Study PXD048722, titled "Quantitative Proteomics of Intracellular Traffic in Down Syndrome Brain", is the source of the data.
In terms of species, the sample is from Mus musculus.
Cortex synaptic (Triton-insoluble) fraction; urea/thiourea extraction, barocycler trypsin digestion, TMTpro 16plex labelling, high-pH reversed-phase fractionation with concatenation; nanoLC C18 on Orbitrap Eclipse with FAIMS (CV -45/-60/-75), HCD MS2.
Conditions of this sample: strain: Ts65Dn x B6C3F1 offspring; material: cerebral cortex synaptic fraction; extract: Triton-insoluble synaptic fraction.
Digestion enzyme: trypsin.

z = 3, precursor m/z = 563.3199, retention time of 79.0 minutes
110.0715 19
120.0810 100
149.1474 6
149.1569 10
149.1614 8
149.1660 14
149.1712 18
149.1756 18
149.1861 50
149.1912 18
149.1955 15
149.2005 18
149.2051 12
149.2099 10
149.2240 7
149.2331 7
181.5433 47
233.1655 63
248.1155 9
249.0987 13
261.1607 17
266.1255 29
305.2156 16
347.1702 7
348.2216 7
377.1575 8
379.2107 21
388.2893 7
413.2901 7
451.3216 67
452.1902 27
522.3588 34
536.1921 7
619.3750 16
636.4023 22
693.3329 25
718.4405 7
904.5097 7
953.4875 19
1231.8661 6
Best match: FLLQHQADVNAK(tmtpro) (90%)
Calculated mass: 1686.9378 Da
Mass error: +0.0 ppm
Backbone bonds with an ion: 5 of 11
Source protein: Ankyrin-1 (Ank1, Q02357)
Location: 715-726
Species: Mus musculus
Precursor neutral mass: 1686.938 Da
Order taken from the database: F1-L2, L3-D8
Annotated peaks:
H immonium	110.0715
F immonium	120.0810
a_2	233.1655
b_2	261.1607
internal-QH	266.1255
tag ion	305.2156
internal-LQH	379.2107
y_1	451.3216
internal-HQAD	452.1902
y_2	522.3588
y_3-NH3	619.3750
y_3	636.4023
y_4-NH3	718.4405
y_6-NH3	904.5097
b_8	953.4875